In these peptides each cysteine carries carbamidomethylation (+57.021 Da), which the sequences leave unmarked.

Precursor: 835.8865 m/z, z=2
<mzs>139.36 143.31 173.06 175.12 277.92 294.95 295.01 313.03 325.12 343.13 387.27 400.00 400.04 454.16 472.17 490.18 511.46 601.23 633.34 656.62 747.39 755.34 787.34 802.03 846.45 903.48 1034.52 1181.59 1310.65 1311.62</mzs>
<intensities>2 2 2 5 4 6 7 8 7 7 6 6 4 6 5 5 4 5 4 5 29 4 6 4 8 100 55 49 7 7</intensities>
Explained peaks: y1 (175.12) | y3 (387.27) | y5 (633.34) | y6 (747.39) | y7 (846.45) | y8 (903.48) | y9 (1034.52) | y10 (1181.59) | y11 (1310.65) | b2 (173.06) | b5 (490.18) | b4-18 (343.13) | b5-18 (472.17)
Candidates:
  GDSTEFMGVNMDVIR 0.99
Modified residues: none | Molecular formula: C69H111N19O25S2 | Monoisotopic mass: 1669.7440 Da | Precursor error: +8.6 ppm | Share of listed intensity explained: 77% | Protein match: Chaperone Ric-8A (RIC8A, Q9NPQ8) | Position in protein: 297-311 | Order taken from the database: G1-D2, S3-T4, M11-D12, V13-I14

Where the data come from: Species of origin: Homo sapiens. Precursors were fragmented using HCD.